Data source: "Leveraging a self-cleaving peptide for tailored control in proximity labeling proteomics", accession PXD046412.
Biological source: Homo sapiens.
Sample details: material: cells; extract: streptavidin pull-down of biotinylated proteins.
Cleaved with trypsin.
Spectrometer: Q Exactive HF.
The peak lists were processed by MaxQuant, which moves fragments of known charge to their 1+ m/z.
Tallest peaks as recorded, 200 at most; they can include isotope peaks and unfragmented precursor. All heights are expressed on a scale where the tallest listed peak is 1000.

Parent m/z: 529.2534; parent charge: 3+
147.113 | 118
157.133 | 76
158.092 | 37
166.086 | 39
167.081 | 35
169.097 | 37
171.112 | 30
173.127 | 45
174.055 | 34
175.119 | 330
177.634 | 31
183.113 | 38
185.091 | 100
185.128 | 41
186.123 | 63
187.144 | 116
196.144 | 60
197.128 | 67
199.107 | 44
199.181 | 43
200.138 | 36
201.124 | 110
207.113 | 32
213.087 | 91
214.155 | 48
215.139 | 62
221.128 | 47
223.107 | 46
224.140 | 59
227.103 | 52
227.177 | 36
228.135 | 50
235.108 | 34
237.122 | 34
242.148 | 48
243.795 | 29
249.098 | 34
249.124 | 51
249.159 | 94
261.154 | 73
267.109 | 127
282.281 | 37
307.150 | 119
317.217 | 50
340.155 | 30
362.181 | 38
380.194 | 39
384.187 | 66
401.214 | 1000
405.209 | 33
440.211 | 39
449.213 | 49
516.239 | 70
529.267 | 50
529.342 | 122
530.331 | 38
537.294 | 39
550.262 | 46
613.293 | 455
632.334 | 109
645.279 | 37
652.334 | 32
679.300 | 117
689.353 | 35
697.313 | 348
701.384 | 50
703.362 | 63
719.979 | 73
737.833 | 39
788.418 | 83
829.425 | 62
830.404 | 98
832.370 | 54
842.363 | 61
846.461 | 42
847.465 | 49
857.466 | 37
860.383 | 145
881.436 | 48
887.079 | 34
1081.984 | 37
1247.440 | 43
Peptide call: HELSTEYIPDPER (confident, 99%)
Elemental formula: C69H104N18O25
Cleavages seen: 8 of 12
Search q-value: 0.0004
Order not shown by the fragments: H1-E2, S4-E6, P11-E12
Assignments: y1-NH3 (158.09); internal LS-CO (173.13); y1 (175.12); internal LS-H2O (183.11); internal PD-CO (185.09); internal PE-CO (199.11); internal LS (201.12); internal PD (213.09); internal PE (227.10); b2-H2O (249.10); b2 (267.11); y5++ (307.15); b6-H2O++ (340.16); b3-H2O (362.18); b3 (380.19); y3-NH3 (384.19); y3 (401.21); b4-H2O (449.21); y4 (516.24); b5-H2O (550.26); y5 (613.29); b6-H2O (679.30); b6 (697.31); b7-H2O (842.36); b7 (860.38)